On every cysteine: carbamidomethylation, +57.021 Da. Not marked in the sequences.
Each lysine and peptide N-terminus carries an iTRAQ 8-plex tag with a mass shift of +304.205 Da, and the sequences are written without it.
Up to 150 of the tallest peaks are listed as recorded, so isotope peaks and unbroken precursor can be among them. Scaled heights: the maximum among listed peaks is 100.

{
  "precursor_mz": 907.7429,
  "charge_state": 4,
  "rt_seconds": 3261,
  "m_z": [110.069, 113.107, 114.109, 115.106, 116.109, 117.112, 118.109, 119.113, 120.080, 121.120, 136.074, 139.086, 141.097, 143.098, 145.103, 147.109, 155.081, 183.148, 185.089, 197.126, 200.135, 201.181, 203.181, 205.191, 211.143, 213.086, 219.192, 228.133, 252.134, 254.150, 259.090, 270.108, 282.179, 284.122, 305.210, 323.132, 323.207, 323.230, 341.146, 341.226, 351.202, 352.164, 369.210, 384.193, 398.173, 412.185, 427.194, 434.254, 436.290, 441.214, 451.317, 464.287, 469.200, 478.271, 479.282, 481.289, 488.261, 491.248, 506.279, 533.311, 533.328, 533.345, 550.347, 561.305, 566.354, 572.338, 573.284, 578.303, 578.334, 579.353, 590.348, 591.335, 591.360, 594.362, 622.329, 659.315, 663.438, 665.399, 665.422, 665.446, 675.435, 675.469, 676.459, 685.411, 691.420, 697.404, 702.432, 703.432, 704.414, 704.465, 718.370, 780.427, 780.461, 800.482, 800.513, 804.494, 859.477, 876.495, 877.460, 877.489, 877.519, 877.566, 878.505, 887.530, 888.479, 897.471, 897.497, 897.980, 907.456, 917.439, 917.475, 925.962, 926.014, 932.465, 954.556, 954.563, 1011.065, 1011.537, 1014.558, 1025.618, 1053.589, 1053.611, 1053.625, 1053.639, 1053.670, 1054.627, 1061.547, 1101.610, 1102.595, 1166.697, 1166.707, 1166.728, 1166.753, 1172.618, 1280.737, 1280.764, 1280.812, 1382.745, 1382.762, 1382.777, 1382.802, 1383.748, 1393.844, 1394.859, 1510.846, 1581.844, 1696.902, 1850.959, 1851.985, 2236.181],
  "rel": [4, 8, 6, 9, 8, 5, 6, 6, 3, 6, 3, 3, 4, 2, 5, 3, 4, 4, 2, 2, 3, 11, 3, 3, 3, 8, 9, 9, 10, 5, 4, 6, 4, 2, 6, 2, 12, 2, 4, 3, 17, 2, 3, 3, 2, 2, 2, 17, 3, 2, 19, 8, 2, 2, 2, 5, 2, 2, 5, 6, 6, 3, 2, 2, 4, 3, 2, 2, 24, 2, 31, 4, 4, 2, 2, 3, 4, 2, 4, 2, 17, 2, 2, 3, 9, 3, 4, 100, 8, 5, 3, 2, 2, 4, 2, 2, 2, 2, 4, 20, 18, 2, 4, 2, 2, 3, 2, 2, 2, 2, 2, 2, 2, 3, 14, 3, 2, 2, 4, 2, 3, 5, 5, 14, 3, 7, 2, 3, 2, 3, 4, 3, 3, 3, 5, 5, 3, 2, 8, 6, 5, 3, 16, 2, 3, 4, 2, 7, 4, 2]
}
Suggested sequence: EVGLPPGVLNILTGLGPDAGAPLASHPDVDK 0.99
Modified residues: only the fixed ones
Monoisotopic mass: 3627.0133 Da
Mass error: -19.5 ppm
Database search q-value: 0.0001
Neutral mass: 3626.942 Da
Stretches of unproven order: P6-G7, T13-L15, G20-A21, P22-L23, A24-S25
Fragment ions: 451.32 = y(1); 566.35 = y(2); 665.42 = y(3); 780.43 = y(4); 877.49 = y(5); 1014.56 = y(6); 1172.62 = y(8); 1382.76 = y(10); 1510.85 = y(12); 1581.84 = y(13); 1696.90 = y(14); 897.47 = y(15)++; 1850.96 = y(16); 1061.55 = y(19)++; 434.25 = b(1); 533.33 = b(2); 590.35 = b(3); 703.43 = b(4); 800.48 = b(5); 954.56 = b(7); 1053.63 = b(8); 1166.71 = b(9); 1280.76 = b(10); 1393.84 = b(11); 859.48 = y(5)-H2O; 578.30 = y(8)-NH3++; 888.48 = y(15)-H2O++; 917.48 = y(16)-NH3++; 572.34 = b(3)-H2O; 685.41 = b(4)-H2O; 675.44 = a(4); 155.08 = int PG; 183.15 = int LP-CO; 211.14 = int LP; 213.09 = int PD; 228.13 = int LN; 252.13 = int PPG; 254.15 = int PGV; 270.11 = int GPD; 284.12 = int PDA; 341.15 = int GPDA; 351.20 = int PPGV; 412.19 = int PDAGA; 464.29 = int PPGVL; 578.33 = int PPGVLN; 594.36 = int PGVLNI; 110.07 = H immonium; 113.11 = reporter ion; 114.11 = reporter ion; 115.11 = reporter ion; 116.11 = reporter ion; 117.11 = reporter ion; 118.11 = reporter ion; 119.11 = reporter ion; 121.12 = reporter ion; 897.98 = y(15)++ isotope; 1394.86 = b(11) isotope

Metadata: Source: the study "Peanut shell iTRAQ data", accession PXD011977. Source species: Arachis hypogaea. Sample conditions: run type: fraction series; material: shell; extract: high-pH reversed-phase peptide fraction; itraq channels: mixed treatment conditions. Enzyme: trypsin. Spectra from TripleTOF 5600.